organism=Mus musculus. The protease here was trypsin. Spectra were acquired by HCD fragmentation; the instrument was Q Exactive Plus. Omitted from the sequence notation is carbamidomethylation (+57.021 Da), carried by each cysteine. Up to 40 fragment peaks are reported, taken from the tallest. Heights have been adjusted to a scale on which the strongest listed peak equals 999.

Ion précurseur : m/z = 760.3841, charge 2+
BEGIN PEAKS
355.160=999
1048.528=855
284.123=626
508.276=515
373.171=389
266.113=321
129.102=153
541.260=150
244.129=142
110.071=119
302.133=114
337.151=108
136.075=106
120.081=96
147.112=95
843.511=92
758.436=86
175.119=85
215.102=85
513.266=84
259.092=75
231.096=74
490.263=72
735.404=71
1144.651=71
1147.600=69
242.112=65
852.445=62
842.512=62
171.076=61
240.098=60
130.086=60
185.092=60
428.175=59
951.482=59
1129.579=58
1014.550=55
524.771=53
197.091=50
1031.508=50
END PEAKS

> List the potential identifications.
[Acetyl]-ATSAVPSENLPTYK (firm)

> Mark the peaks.
129.102 (y1-H2O) | 130.086 (y1-NH3) | 136.075 (immonium Y) | 147.112 (y1) | 185.092 (int PS) | 197.091 (b2-H2O) | 215.102 (b2) | 284.123 (b3-H2O) | 302.133 (b3) | 355.160 (b4-H2O) | 373.171 (b4) | 428.175 (int PSEN) | 490.263 (y4-H2O) | 508.276 (y4) | 524.771 (y9++) | 541.260 (int PSENL) | 735.404 (y6) | 951.482 (y8) | 1031.508 (y9-NH3) | 1048.528 (y9) | 1129.579 (y10-H2O) | 1147.600 (y10)

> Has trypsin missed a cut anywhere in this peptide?
No missed cleavages.

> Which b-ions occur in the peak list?
b2, b3 and b4.

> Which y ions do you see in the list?
y1, y4, y6, y8, y9 and y10.